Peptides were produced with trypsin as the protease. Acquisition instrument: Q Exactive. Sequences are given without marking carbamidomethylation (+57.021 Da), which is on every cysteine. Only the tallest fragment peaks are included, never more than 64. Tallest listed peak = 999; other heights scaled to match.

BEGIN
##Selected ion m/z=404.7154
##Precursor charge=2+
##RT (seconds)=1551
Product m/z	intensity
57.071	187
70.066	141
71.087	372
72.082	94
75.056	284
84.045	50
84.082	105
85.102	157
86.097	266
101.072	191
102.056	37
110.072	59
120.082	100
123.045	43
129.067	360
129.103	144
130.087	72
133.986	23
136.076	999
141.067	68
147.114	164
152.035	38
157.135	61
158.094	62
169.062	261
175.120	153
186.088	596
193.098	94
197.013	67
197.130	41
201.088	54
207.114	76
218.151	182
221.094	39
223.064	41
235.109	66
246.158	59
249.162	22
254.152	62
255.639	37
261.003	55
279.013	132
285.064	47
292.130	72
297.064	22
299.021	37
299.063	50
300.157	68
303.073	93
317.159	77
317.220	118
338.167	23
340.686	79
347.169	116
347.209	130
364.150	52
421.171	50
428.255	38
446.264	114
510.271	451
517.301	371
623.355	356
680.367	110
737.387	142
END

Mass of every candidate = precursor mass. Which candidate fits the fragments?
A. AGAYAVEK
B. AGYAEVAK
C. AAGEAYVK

B, AGYAEVAK.

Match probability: 99%
Fragment annotation:
72.082  immonium V
84.045  immonium E-H2O
84.082  immonium K-NH3
101.072  a2
102.056  immonium E
129.067  b2
129.103  y1-H2O
130.087  y1-NH3
136.076  immonium Y
147.114  y1
218.151  y2
292.130  b3
300.157  internal-AEV
317.220  y3
340.686  y6^2
364.150  internal-YAE
421.171  internal-GYAE
428.255  y4-H2O
446.264  y4
517.301  y5
680.367  y6
737.387  y7